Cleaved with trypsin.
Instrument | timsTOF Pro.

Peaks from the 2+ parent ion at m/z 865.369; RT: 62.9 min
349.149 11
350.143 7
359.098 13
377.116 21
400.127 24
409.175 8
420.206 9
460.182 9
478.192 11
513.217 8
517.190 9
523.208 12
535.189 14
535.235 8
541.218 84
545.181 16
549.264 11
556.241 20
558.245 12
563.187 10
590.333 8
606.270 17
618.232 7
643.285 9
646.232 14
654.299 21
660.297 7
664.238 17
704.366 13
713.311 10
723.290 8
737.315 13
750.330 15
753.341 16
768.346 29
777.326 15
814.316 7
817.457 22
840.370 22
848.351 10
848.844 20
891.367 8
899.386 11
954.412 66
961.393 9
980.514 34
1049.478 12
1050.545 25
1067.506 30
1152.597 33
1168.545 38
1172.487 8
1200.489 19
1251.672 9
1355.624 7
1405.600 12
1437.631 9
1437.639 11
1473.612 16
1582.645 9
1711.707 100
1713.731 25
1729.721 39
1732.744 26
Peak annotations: 400.13 (b3); 513.22 (b4); 523.21 (y4-H2O); 541.22 (y4); 654.30 (y5); 737.32 (y12-NH3^2+); 768.35 (y6); 814.32 (b7-NH3); 899.39 (y7); 1172.49 (b10-NH3); 1200.49 (y10-NH3); 1405.60 (b12-H2O); 1473.61 (y12-NH3); 1729.72 (p)
Matches:
1. [Gln->pyro-Glu]-QQC[Carbamidomethyl]INGFMNLPHC[Carbamidomethyl]Q (90%)
Mods: cyclisation to pyroglutamate on the N-terminus, carbamidomethylation on C3 and carbamidomethylation on C13
Formula: C72H108N22O22S3
Calculated mass: 1728.7171 Da
Share of listed intensity explained: 26%
Measured neutral mass: 1728.723 Da
Probable second peptide in the scan: C[Carbamidomethyl]DTWTINSFADGESK (2+), giving 420.21 (y4); 535.24 (y5); 563.19 (b4); 606.27 (y6); 664.24 (b5); 753.34 (y7); 777.33 (b6); 840.37 (y8); 891.37 (b7); 954.41 (y9); 1067.51 (y10); 1168.55 (y11)